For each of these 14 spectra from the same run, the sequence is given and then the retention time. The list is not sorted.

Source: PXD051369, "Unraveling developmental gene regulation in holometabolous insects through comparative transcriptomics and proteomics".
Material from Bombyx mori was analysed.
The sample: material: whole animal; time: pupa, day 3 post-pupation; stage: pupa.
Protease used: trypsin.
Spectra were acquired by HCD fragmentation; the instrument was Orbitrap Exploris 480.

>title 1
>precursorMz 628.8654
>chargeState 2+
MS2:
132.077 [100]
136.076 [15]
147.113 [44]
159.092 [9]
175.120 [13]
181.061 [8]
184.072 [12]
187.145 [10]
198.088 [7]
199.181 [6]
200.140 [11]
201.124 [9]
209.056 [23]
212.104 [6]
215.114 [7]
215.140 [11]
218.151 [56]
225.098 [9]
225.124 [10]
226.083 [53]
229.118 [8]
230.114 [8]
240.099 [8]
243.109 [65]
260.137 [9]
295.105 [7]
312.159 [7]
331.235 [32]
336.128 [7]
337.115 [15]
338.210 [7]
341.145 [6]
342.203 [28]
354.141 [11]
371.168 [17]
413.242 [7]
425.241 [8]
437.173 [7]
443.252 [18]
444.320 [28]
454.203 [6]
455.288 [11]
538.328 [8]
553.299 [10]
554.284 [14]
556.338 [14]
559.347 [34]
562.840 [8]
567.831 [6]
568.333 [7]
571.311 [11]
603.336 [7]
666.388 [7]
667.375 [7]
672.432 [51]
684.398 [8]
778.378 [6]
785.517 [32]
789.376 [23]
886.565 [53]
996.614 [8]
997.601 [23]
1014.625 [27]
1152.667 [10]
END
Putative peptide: NQQTLLDIIAK - near certain
Annotation:
| m/z | ion |
|---|---|
| 147.113 | y1 |
| 218.151 | y2 |
| 331.235 | y3 |
| 444.320 | y4 |
| 559.347 | y5 |
| 672.432 | y6 |
| 785.517 | y7 |
| 886.565 | y8 |
| 1014.625 | y9 |
| 243.109 | b2 |
| 371.168 | b3 |
| 200.140 | y2-H2O |
| 201.124 | y2-NH3 |
| 996.614 | y9-H2O |
| 997.601 | y9-NH3 |
| 562.840 | y10-H2O++ |
| 225.098 | b2-H2O |
| 226.083 | b2-NH3 |
| 354.141 | b3-NH3 |
| 454.203 | b4-H2O |
| 215.114 | a2 |
| 187.145 | int TL-CO |
| 212.104 | int QT-H2O |
| 215.140 | int TL |
| 229.118 | int LD |
| 230.114 | int QT |
| 342.203 | int LLD |
| 413.242 | int DIIA |
| 443.252 | int TLLD |
| 455.288 | int LLDI |
RT: 97.6 min

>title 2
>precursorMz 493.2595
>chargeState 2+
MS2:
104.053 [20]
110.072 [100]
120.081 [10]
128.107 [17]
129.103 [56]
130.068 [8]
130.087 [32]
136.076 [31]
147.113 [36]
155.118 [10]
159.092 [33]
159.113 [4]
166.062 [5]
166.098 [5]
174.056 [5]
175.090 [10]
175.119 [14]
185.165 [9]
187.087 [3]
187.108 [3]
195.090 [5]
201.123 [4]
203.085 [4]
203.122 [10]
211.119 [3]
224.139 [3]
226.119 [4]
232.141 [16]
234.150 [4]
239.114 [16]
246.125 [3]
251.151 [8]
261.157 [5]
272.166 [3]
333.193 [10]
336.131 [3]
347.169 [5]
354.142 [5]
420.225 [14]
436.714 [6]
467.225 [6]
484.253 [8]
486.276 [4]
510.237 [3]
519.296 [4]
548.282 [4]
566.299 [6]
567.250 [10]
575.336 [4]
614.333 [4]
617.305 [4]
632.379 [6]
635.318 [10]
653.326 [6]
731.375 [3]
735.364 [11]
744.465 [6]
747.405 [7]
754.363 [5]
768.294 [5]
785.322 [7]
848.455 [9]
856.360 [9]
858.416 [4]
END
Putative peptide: HTDLVSWK - near certain
Annotation:
| m/z | ion |
|---|---|
| 147.113 | y1 |
| 333.193 | y2 |
| 420.225 | y3 |
| 519.296 | y4 |
| 632.379 | y5 |
| 747.405 | y6 |
| 848.455 | y7 |
| 239.114 | b2 |
| 354.142 | b3 |
| 467.225 | b4 |
| 566.299 | b5 |
| 653.326 | b6 |
| 129.103 | y1-H2O |
| 130.087 | y1-NH3 |
| 336.131 | b3-H2O |
| 548.282 | b5-H2O |
| 635.318 | b6-H2O |
| 211.119 | a2 |
| 484.253 | prec-H2O++ |
| 159.113 | int VS-CO |
| 187.108 | int VS |
| 486.276 | int LVSW |
| 110.072 | Imm-H |
| 159.092 | Imm-W |
RT: 51.6 min

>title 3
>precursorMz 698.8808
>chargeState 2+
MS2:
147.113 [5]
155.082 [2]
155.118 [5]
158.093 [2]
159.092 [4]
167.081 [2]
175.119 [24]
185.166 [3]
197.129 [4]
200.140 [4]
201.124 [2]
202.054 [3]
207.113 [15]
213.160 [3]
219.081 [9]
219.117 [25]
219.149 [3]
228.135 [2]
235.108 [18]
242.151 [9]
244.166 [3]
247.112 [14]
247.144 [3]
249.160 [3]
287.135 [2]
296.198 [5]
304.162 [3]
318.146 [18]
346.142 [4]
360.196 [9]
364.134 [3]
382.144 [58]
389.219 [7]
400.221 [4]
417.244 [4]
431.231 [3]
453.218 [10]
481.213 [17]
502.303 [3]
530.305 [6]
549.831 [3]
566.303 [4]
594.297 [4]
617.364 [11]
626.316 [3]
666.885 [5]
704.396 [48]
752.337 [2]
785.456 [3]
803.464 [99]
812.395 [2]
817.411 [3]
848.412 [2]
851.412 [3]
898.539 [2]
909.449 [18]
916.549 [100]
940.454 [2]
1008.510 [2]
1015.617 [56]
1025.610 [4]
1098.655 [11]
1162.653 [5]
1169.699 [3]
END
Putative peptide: YAM[Oxidation]VIVSSILER - near certain
Annotation:
| m/z | ion |
|---|---|
| 175.119 | y1 |
| 304.162 | y2 |
| 417.244 | y3 |
| 617.364 | y5 |
| 704.396 | y6 |
| 803.464 | y7 |
| 916.549 | y8 |
| 1015.617 | y9 |
| 1162.653 | y10 |
| 235.108 | b2 |
| 382.144 | b3 |
| 481.213 | b4 |
| 594.297 | b5 |
| 158.093 | y1-NH3 |
| 287.135 | y2-NH3 |
| 400.221 | y3-NH3 |
| 785.456 | y7-H2O |
| 898.539 | y8-H2O |
| 1098.655 | y10-CH4SO |
| 1169.699 | y11-CH4SO |
| 318.146 | b3-CH4SO |
| 364.134 | b3-H2O |
| 207.113 | a2 |
| 453.218 | a4 |
| 566.303 | a5 |
| 666.885 | prec-CH4SO++ |
| 185.166 | int VI-CO |
| 201.124 | int SI |
| 213.160 | int VI |
| 219.081 | int AM[Oxidation] |
| 219.117 | int M[Oxidation]V-CO |
| 247.112 | int M[Oxidation]V |
| 360.196 | int M[Oxidation]VI |
| 431.231 | int AM[Oxidation]VI |
RT: 93.8 min

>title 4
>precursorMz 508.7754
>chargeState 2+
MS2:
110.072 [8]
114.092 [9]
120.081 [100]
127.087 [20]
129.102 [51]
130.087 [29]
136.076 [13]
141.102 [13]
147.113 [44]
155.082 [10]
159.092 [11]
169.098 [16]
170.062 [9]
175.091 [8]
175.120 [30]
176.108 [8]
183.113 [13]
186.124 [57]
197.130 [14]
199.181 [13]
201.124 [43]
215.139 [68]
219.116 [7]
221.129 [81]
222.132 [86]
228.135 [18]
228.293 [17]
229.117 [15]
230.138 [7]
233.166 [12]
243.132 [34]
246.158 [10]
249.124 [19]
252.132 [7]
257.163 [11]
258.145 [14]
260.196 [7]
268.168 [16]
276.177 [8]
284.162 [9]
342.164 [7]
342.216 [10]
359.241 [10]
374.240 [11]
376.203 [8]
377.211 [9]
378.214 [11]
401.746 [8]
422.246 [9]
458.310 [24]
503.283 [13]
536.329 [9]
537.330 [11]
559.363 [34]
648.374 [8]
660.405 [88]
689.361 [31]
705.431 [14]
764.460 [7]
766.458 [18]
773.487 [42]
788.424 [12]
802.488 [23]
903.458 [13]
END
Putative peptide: LDVWENLK - near certain
Annotation:
| m/z | ion |
|---|---|
| 147.113 | y1 |
| 260.196 | y2 |
| 374.240 | y3 |
| 503.283 | y4 |
| 689.361 | y5 |
| 788.424 | y6 |
| 903.458 | y7 |
| 229.117 | b2 |
| 129.102 | y1-H2O |
| 130.087 | y1-NH3 |
| 201.124 | a2 |
| 159.092 | Imm-W |
RT: 81.3 min

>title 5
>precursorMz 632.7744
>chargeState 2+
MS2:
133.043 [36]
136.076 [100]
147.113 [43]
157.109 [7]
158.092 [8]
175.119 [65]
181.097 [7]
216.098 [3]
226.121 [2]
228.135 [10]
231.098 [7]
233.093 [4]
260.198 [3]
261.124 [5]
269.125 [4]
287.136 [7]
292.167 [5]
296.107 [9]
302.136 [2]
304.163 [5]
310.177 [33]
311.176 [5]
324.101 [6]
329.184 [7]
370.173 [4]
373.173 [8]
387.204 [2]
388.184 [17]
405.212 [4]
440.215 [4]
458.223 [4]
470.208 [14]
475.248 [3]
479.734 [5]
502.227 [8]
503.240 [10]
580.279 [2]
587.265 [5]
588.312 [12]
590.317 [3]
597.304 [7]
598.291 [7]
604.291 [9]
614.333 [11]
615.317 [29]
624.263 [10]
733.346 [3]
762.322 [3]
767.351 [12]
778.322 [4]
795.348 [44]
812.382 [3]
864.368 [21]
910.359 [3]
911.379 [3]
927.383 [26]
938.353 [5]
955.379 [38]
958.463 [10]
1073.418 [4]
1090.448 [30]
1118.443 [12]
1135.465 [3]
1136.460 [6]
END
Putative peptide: RNTMEYC[Carbamidomethyl]YK - near certain
Annotation:
| m/z | ion |
|---|---|
| 147.113 | y1 |
| 310.177 | y2 |
| 470.208 | y3 |
| 762.322 | y5 |
| 503.240 | b4 |
| 795.348 | b6 |
| 955.379 | b7 |
| 1118.443 | b8 |
| 292.167 | y2-H2O |
| 778.322 | b6-NH3 |
| 938.353 | b7-NH3 |
| 475.248 | a4 |
| 767.351 | a6 |
| 927.383 | a7 |
| 1090.448 | a8 |
| 624.263 | prec-NH3++ |
| 216.098 | int NT |
| 296.107 | int YC[Carbamidomethyl]-CO |
| 324.101 | int YC[Carbamidomethyl] |
| 133.043 | Imm-C(cam) |
| 136.076 | Imm-Y |
RT: 33.4 min

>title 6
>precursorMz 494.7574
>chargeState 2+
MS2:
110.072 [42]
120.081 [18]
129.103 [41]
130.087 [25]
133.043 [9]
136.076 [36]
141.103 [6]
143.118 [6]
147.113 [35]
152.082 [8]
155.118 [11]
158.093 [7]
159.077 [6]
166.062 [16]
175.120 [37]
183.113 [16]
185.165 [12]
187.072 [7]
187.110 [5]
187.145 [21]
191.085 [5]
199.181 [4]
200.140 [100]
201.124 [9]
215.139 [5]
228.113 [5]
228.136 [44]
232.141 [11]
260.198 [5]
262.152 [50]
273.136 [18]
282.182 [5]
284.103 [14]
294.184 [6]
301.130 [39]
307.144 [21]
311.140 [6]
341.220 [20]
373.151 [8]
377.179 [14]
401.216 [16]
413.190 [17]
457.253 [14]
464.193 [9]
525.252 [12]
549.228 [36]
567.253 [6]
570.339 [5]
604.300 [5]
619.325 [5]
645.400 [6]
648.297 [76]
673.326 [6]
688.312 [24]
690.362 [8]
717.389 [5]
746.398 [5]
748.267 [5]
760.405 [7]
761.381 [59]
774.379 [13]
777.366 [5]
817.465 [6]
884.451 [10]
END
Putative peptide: NLIVGDDSR - near certain
Annotation:
| m/z | ion |
|---|---|
| 175.120 | y1 |
| 262.152 | y2 |
| 377.179 | y3 |
| 549.228 | y5 |
| 648.297 | y6 |
| 761.381 | y7 |
| 228.136 | b2 |
| 341.220 | b3 |
| 158.093 | y1-NH3 |
| 200.140 | a2 |
RT: 47.1 min

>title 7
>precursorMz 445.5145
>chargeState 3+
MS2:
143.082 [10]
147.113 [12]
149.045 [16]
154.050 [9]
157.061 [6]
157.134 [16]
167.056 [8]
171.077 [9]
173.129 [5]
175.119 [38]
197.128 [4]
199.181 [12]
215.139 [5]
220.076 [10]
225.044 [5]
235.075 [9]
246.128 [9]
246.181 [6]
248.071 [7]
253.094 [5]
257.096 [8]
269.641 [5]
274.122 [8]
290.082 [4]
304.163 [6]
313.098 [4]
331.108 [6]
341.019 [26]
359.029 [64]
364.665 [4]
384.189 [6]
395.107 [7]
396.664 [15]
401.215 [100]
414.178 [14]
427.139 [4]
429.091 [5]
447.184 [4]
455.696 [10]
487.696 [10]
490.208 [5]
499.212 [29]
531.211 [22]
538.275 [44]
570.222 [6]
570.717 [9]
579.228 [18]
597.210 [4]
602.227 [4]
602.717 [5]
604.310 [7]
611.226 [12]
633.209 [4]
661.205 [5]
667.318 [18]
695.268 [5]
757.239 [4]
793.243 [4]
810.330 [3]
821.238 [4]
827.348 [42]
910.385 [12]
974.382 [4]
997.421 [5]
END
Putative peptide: LC[Carbamidomethyl]SM[Oxidation]C[Carbamidomethyl]EHPER - near certain
Annotation:
| m/z | ion |
|---|---|
| 175.119 | y1 |
| 304.163 | y2 |
| 401.215 | y3 |
| 538.275 | y4 |
| 269.641 | y4++ |
| 667.318 | y5 |
| 827.348 | y6 |
| 414.178 | y6++ |
| 974.382 | y7 |
| 487.696 | y7++ |
| 531.211 | y8++ |
| 611.226 | y9++ |
| 274.122 | b2 |
| 384.189 | y3-NH3 |
| 810.330 | y6-NH3 |
| 910.385 | y7-CH4SO |
| 455.696 | y7-CH4SO++ |
| 997.421 | y8-CH4SO |
| 499.212 | y8-CH4SO++ |
| 579.228 | y9-CH4SO++ |
| 602.227 | y9-H2O++ |
| 602.717 | y9-NH3++ |
| 246.128 | a2 |
| 220.076 | int C[Carbamidomethyl]S-CO |
| 235.075 | int SM[Oxidation] |
| 248.071 | int C[Carbamidomethyl]S |
| 290.082 | int C[Carbamidomethyl]E |
| 395.107 | int C[Carbamidomethyl]SM[Oxidation] |
| 427.139 | int C[Carbamidomethyl]EH |
RT: 20.3 min

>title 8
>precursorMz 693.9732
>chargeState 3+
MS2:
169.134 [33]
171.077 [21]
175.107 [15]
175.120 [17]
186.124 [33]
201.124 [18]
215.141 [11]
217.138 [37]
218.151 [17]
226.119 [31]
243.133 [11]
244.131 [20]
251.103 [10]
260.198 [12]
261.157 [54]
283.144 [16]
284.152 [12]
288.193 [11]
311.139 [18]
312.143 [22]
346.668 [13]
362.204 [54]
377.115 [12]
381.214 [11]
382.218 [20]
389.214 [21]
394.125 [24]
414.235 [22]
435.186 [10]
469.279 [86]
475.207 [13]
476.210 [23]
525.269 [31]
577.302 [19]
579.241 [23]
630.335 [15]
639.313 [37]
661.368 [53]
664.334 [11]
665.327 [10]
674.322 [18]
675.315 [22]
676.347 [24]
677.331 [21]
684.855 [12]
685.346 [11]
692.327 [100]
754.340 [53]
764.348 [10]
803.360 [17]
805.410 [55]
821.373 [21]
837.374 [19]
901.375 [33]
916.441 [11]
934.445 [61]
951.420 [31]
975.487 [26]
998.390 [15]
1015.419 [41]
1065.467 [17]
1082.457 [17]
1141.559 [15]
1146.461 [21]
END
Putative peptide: IGKDYDIEMNM[Oxidation]DNYTNK - near certain
Annotation:
| m/z | ion |
|---|---|
| 261.157 | y2 |
| 362.204 | y3 |
| 525.269 | y4 |
| 639.313 | y5 |
| 754.340 | y6 |
| 901.375 | y7 |
| 1015.419 | y8 |
| 1146.461 | y9 |
| 414.235 | b4 |
| 577.302 | b5 |
| 692.327 | b6 |
| 346.668 | b6++ |
| 805.410 | b7 |
| 934.445 | b8 |
| 244.131 | y2-NH3 |
| 837.374 | y7-CH4SO |
| 951.420 | y8-CH4SO |
| 998.390 | y8-NH3 |
| 1082.457 | y9-CH4SO |
| 674.322 | b6-H2O |
| 916.441 | b8-H2O |
| 664.334 | a6 |
| 186.124 | int GK |
| 215.141 | int IE-CO |
| 243.133 | int IE |
| 377.115 | int NM[Oxidation]D |
| 394.125 | int DYD |
RT: 55.6 min

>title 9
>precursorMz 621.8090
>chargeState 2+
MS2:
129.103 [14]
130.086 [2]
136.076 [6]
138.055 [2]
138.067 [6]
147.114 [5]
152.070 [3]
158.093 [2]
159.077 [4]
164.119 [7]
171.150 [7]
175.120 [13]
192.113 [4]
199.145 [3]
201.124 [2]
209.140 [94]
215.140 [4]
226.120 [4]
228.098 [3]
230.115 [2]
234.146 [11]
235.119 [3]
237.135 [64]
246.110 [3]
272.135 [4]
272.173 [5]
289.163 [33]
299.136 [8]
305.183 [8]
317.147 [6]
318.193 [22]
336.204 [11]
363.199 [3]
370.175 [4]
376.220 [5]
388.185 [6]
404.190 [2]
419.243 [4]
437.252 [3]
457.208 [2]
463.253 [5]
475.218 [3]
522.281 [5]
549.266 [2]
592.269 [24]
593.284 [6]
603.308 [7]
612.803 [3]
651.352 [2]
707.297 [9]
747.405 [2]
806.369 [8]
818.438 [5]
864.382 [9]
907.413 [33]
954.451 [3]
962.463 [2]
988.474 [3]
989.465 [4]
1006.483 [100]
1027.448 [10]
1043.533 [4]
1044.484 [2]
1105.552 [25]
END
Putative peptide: HVVTVDSTDNR - near certain
Annotation:
| m/z | ion |
|---|---|
| 175.120 | y1 |
| 289.163 | y2 |
| 404.190 | y3 |
| 592.269 | y5 |
| 707.297 | y6 |
| 806.369 | y7 |
| 907.413 | y8 |
| 1006.483 | y9 |
| 1105.552 | y10 |
| 237.135 | b2 |
| 336.204 | b3 |
| 437.252 | b4 |
| 651.352 | b6 |
| 954.451 | b9 |
| 158.093 | y1-NH3 |
| 272.135 | y2-NH3 |
| 988.474 | y9-H2O |
| 989.465 | y9-NH3 |
| 318.193 | b3-H2O |
| 419.243 | b4-H2O |
| 209.140 | a2 |
| 612.803 | prec-H2O++ |
| 171.150 | int VV-CO |
| 199.145 | int VV |
| 201.124 | int VT |
RT: 26.6 min

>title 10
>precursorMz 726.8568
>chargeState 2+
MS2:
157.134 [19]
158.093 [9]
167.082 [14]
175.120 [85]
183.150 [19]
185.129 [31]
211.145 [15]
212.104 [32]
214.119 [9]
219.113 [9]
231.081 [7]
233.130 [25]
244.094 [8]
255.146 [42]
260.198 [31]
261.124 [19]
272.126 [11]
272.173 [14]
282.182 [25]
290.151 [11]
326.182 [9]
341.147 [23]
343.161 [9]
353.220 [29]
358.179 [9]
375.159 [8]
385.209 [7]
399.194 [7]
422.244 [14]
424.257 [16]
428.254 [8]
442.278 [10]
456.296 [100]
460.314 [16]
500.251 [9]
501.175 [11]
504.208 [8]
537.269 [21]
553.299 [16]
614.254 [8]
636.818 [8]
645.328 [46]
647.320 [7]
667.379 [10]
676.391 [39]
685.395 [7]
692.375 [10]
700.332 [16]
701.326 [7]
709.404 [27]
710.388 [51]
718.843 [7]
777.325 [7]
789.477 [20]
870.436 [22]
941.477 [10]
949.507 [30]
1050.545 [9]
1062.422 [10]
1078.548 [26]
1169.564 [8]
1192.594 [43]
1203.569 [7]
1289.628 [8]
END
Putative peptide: YPNEC[Carbamidomethyl]ISESLIK - near certain
Annotation:
| m/z | ion |
|---|---|
| 260.198 | y2 |
| 460.314 | y4 |
| 676.391 | y6 |
| 789.477 | y7 |
| 949.507 | y8 |
| 1078.548 | y9 |
| 1192.594 | y10 |
| 1289.628 | y11 |
| 645.328 | y11++ |
| 261.124 | b2 |
| 504.208 | b4 |
| 777.325 | b6 |
| 636.818 | y11-NH3++ |
| 1062.422 | b9-H2O |
| 233.130 | a2 |
| 341.147 | int PNE |
| 501.175 | int PNEC[Carbamidomethyl] |
RT: 73.7 min

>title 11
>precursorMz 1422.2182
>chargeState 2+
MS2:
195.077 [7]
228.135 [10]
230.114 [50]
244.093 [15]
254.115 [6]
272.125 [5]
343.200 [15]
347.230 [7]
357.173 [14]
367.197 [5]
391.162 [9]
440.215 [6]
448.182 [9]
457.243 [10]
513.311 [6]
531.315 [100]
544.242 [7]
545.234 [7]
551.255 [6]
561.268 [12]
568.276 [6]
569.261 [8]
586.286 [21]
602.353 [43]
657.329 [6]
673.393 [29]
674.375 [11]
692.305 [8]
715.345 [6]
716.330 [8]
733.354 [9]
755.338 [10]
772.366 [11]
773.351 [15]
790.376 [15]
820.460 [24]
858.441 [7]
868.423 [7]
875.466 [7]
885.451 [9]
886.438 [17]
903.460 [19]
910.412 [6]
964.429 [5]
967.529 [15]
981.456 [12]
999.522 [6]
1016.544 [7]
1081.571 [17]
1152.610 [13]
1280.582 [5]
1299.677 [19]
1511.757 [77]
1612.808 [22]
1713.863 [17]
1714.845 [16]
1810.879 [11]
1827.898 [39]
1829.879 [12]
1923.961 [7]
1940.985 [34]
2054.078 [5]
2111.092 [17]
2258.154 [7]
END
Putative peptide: TQLNEFGIINTTPDFANFFAAPSSIK - near certain
Annotation:
| m/z | ion |
|---|---|
| 347.230 | y3 |
| 531.315 | y5 |
| 602.353 | y6 |
| 673.393 | y7 |
| 820.460 | y8 |
| 967.529 | y9 |
| 1081.571 | y10 |
| 1152.610 | y11 |
| 1299.677 | y12 |
| 1511.757 | y14 |
| 1612.808 | y15 |
| 1713.863 | y16 |
| 1827.898 | y17 |
| 1940.985 | y18 |
| 2054.078 | y19 |
| 2111.092 | y20 |
| 2258.154 | y21 |
| 230.114 | b2 |
| 343.200 | b3 |
| 457.243 | b4 |
| 586.286 | b5 |
| 733.354 | b6 |
| 790.376 | b7 |
| 903.460 | b8 |
| 1016.544 | b9 |
| 1810.879 | y17-NH3 |
| 1923.961 | y18-NH3 |
| 440.215 | b4-NH3 |
| 568.276 | b5-H2O |
| 569.261 | b5-NH3 |
| 715.345 | b6-H2O |
| 716.330 | b6-NH3 |
| 772.366 | b7-H2O |
| 773.351 | b7-NH3 |
| 885.451 | b8-H2O |
| 886.438 | b8-NH3 |
| 999.522 | b9-NH3 |
| 875.466 | a8 |
| 228.135 | int LN |
| 244.093 | int NE |
| 254.115 | int PSS-H2O |
| 272.125 | int PSS |
| 391.162 | int NEF |
| 448.182 | int NEFG |
| 545.234 | int PDFAN |
| 692.305 | int PDFANF |
RT: 114.2 min

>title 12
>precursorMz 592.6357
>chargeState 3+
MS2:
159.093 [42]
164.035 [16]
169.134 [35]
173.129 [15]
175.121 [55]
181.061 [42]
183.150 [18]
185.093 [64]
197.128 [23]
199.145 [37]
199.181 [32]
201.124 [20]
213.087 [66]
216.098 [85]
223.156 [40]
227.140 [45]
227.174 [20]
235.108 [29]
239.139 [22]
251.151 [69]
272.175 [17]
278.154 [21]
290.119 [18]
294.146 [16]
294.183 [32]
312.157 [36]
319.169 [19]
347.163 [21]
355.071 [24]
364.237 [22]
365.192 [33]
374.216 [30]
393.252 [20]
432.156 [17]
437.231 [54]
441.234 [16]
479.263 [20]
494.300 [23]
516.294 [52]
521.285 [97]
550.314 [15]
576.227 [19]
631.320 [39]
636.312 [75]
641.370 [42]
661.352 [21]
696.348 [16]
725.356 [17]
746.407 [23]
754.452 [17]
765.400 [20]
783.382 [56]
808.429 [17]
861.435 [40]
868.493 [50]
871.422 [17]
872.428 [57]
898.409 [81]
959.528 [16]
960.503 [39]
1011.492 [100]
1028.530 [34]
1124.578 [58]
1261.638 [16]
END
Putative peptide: SQWLHLLDFDFQAR - near certain
Annotation:
| m/z | ion |
|---|---|
| 175.121 | y1 |
| 374.216 | y3 |
| 521.285 | y4 |
| 636.312 | y5 |
| 783.382 | y6 |
| 898.409 | y7 |
| 1011.492 | y8 |
| 1124.578 | y9 |
| 1261.638 | y10 |
| 631.320 | y10++ |
| 216.098 | b2 |
| 765.400 | b6 |
| 364.237 | int LHL |
| 437.231 | int WLH |
| 479.263 | int HLLD |
| 550.314 | int WLHL |
| 159.093 | Imm-W |
RT: 111.3 min

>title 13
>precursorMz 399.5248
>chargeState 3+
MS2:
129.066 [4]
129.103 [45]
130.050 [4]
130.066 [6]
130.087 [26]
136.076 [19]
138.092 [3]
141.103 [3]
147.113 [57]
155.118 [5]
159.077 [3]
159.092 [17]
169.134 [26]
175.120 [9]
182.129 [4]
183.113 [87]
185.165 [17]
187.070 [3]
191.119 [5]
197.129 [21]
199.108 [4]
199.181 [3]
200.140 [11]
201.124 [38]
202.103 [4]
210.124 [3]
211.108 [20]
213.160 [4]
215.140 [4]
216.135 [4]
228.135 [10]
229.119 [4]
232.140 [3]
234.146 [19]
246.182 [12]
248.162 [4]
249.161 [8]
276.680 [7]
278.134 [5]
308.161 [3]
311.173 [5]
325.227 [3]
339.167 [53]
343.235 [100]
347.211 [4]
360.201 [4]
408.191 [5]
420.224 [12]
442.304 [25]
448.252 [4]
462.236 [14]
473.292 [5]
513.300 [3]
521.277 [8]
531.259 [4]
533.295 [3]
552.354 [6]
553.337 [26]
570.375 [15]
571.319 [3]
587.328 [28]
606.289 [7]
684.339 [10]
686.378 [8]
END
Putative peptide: KAFDEGEWSK - near certain
Annotation:
| m/z | ion |
|---|---|
| 147.113 | y1 |
| 234.146 | y2 |
| 420.224 | y3 |
| 606.289 | y5 |
| 200.140 | b2 |
| 347.211 | b3 |
| 462.236 | b4 |
| 129.103 | y1-H2O |
| 130.087 | y1-NH3 |
| 216.135 | y2-H2O |
| 202.103 | y3-NH3++ |
| 531.259 | y4-H2O |
| 182.129 | b2-H2O |
| 183.113 | b2-NH3 |
| 159.092 | Imm-W |
RT: 43.1 min

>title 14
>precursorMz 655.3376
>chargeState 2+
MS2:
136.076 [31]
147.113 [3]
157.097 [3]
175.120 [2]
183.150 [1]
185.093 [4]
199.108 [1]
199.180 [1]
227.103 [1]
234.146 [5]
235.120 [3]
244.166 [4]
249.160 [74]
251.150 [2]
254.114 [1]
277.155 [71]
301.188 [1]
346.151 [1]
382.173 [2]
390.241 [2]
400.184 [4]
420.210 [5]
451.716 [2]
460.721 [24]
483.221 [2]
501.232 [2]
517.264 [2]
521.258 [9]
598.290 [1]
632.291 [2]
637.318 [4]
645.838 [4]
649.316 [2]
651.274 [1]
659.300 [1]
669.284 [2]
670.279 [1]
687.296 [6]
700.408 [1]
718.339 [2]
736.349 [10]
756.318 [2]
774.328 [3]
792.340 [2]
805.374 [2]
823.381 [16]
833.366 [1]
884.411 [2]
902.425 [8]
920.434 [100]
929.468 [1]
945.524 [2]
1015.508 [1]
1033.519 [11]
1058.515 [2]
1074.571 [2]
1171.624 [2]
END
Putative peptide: YLIPSSQTGESK - near certain
Annotation:
| m/z | ion |
|---|---|
| 147.113 | y1 |
| 234.146 | y2 |
| 420.210 | y4 |
| 521.258 | y5 |
| 649.316 | y6 |
| 736.349 | y7 |
| 823.381 | y8 |
| 920.434 | y9 |
| 460.721 | y9++ |
| 1033.519 | y10 |
| 517.264 | y10++ |
| 277.155 | b2 |
| 390.241 | b3 |
| 632.291 | y6-NH3 |
| 718.339 | y7-H2O |
| 805.374 | y8-H2O |
| 902.425 | y9-H2O |
| 451.716 | y9-H2O++ |
| 1015.508 | y10-H2O |
| 929.468 | b9-H2O |
| 1058.515 | b10-H2O |
| 249.160 | a2 |
| 157.097 | int PS-CO |
| 185.093 | int PS |
| 400.184 | int PSSQ |
| 501.232 | int PSSQT |
| 136.076 | Imm-Y |
RT: 51.6 min